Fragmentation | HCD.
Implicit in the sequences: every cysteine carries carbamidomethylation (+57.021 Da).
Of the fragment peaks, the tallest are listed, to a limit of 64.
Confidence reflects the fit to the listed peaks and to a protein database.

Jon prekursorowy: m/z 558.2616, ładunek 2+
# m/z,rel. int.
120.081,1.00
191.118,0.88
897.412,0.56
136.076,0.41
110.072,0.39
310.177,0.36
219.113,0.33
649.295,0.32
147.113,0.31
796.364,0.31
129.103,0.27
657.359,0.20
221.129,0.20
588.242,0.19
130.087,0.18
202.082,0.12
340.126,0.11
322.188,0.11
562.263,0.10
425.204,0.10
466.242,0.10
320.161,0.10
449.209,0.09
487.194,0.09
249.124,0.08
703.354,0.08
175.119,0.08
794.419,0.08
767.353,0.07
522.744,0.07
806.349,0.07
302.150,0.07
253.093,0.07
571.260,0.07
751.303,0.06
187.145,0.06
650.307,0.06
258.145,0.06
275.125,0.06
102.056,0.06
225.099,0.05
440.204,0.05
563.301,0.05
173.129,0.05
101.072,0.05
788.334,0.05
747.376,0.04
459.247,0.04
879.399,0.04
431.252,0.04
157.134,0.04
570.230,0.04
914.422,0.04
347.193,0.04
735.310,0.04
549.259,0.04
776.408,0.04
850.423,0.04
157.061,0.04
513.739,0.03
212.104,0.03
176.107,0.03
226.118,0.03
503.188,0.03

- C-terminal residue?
  Lysine, i.e. K.

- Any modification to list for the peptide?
  Nope.

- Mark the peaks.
  - 147.113: y1+ +K
- 310.177: y2+ +Y
- 425.204: y3+ +D
- 562.263: y4+ +H
- 649.295: y5+ +S
- 796.364: y6+ +F
- 897.412: y7+ +T
- 449.209: y7++
- 522.744: y8++ +F
- 219.113: b2+ +AF
- 320.161: b3+ +T
- 806.349: b7+
- 129.103: y1-H2O+
- 130.087: y1-NH3+
- 879.399: y7-H2O+
- 440.204: y7-H2O++
- 513.739: y8-H2O++
- 302.150: b3-H2O+
- 788.334: b7-H2O+
- 191.118: a2+
- 549.259: prec-H2O++
- 221.129: internal FT-CO
- 225.099: internal SH
- 249.124: internal FT
- 253.093: internal HD
- 340.126: internal SHD
- 487.194: internal FSHD
- 503.188: internal SHDY
- 110.072: imm(H)
- 120.081: imm(F)
- 136.076: imm(Y)

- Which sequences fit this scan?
    AFTFSHDYK (very strong, 99%)

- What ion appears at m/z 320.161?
  The ion b3+ accounts for m/z 320.161: the first 3 residues (AFT), charge 1+.

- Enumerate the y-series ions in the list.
  y1, y2, y3, y4, y5, y6, y7 and y8.

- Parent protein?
  Apolipoprotein B-100 (APOB, P04114), residues 1939 to 1947.